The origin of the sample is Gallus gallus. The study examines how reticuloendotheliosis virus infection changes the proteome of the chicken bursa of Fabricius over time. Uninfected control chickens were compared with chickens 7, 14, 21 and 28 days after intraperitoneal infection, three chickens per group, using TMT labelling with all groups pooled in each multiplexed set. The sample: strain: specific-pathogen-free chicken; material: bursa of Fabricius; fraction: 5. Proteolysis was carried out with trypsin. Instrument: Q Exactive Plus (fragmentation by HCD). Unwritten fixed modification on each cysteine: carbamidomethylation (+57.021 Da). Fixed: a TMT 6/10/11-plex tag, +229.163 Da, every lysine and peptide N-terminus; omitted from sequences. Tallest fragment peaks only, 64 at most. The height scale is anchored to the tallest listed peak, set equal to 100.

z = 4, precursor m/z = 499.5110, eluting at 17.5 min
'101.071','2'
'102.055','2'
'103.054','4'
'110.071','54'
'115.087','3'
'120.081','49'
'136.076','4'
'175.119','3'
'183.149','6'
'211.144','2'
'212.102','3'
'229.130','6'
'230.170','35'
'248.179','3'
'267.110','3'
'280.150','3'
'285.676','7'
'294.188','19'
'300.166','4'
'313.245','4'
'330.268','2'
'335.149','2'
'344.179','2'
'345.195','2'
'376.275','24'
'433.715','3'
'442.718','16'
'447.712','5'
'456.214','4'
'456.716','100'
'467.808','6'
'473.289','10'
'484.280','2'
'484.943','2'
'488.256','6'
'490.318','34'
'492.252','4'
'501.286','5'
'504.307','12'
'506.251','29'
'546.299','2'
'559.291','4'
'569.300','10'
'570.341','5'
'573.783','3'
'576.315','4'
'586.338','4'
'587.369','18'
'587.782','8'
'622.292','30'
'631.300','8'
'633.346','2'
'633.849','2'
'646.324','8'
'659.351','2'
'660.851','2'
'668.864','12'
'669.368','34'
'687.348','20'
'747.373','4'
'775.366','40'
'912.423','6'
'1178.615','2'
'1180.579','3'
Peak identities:
ion	m/z
y1	376.275
y2	490.318
y3	587.369
y3++	294.188
b4	646.324
b5	775.366
b6	912.423
b6++	456.716
b7++	506.251
b8++	587.782
b9++	631.300
y2-NH3	473.289
y3-NH3	570.341
y3-NH3++	285.676
b6-H2O++	447.712
b9-H2O++	622.292
a5	747.373
internal PN	212.102
internal EH	267.110
imm(E)	102.055
imm(H)	110.071
imm(F)	120.081
imm(Y)	136.076
whole tag	230.170
Peptide: ASEEEHVYSFPNK
How sure: near certain
PTMs: only the fixed ones | Mass error: -0.1 ppm | Intensity explained: 70% | Bond coverage: 9 of 12 | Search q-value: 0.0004 | Protein match: Paxillin (PXN, P49024) | Protein positions: 111-123 | Neutral mass: 1994.015 Da | Order not fixed by the main ion series: A1-E4